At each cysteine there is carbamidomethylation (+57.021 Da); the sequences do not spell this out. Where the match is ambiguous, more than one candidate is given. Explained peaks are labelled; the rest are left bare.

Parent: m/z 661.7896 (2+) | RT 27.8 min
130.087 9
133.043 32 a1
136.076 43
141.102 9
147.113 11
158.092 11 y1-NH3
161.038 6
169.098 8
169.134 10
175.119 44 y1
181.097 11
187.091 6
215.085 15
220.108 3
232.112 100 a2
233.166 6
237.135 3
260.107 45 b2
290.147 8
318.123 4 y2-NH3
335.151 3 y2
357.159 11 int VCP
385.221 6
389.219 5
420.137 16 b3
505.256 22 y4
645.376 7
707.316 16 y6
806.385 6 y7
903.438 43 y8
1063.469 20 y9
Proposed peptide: CVCPVSN(+0.98)AVCR
Probability correct: 98%
Molecular formula: C51H87N17O18S3; Calculated monoisotopic mass: 1321.5577 Da; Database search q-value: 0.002; From protein: EGF-containing fibulin-like extracellular matrix protein 1 (EFEMP1, F6PVG3); Protein's organism: Equus caballus; Residues the ladder does not order: C1-V2, S6-N7, A8-V9

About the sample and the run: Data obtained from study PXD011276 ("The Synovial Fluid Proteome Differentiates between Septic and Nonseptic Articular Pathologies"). The specimen is from Equus caballus. Recorded for this sample: material: synovial fluid; health: osteochondrosis; extract: ProteoMiner low-abundance protein enrichment, on-bead tryptic digest. Enzymatic digestion was performed using trypsin. The experiment used Q Exactive as its mass spectrometer.